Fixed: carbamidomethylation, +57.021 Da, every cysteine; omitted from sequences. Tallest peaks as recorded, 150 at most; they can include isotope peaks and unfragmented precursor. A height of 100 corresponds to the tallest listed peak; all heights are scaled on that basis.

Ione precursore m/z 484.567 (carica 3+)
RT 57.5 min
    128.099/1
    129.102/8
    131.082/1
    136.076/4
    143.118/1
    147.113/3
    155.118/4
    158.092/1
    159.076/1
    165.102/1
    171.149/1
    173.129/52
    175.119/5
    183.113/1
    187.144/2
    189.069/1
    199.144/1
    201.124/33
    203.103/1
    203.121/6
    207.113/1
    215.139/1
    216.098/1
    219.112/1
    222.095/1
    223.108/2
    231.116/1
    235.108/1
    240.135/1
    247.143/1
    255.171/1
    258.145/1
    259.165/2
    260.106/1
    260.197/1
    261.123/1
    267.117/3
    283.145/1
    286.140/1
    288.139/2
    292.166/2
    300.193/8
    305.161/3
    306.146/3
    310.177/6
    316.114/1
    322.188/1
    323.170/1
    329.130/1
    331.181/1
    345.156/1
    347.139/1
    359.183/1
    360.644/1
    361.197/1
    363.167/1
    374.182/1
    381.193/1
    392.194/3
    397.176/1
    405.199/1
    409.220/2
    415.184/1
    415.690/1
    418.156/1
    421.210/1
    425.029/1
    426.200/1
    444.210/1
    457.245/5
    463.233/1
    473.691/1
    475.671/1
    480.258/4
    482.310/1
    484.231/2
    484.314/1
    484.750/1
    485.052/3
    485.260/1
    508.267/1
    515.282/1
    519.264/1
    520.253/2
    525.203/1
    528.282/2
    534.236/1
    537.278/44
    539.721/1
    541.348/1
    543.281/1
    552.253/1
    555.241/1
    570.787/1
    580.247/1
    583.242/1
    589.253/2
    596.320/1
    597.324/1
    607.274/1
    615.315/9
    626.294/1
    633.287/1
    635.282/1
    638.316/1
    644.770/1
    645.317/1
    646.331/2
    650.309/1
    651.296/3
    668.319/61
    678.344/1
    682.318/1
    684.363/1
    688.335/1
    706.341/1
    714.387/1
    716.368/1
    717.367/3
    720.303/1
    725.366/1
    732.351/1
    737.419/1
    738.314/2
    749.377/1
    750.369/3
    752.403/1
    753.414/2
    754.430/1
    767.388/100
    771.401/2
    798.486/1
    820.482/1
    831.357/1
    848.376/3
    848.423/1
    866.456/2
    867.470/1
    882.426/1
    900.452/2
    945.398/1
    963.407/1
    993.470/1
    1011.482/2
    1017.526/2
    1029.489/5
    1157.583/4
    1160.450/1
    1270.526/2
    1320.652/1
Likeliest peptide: MYKEEGVSAFYK (0.90)
PTMs: none | Molecular formula: C67H98N14O20S | Intensity explained: 13% | Bonds covered: 11 of 11 | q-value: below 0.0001 | From protein: Phosphate carrier protein, mitochondrial (g.14642, A0A1B6FKJ6) | Residues: 199-210 | Order not shown by the fragments: none
Annotated peaks:
m/z 129.102: y1-18
m/z 136.076: imm. Y
m/z 147.113: y1
m/z 203.103: b3-18^2
m/z 267.117: a2
m/z 292.166: y2-18
m/z 310.177: y2
m/z 405.199: b3-18
m/z 457.245: y3
m/z 528.282: y4
m/z 534.236: b4-18
m/z 552.253: b4
m/z 570.787: y10-17^2
m/z 615.315: y5
m/z 714.387: y6
m/z 720.303: b6-18
m/z 738.314: b6
m/z 771.401: y7
m/z 900.452: y8
m/z 1011.482: y9-18
m/z 1029.489: y9
m/z 1157.583: y10
m/z 1320.652: y11
Apparently also in the isolation window: TVVMGASFR, charge 2, m/z 484.25; its peaks: y1 175.119, b2 201.124, b3 300.193, y2 322.188, y3 409.220, y4 480.258, y5 537.278, y6 668.319, y7 767.388, y8 866.456

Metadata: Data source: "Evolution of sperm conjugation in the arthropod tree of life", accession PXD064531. The study traces how sperm conjugation evolved across arthropods and uses comparative proteomics of spermatostyles (sperm conjugate structures) from true bugs to test for molecular convergence with beetles. Spermatostyles pooled from several males were prepared in two replicate samples per species, each split into four gel slices. Protease for the digest: trypsin. Which instrument? Orbitrap Fusion Lumos.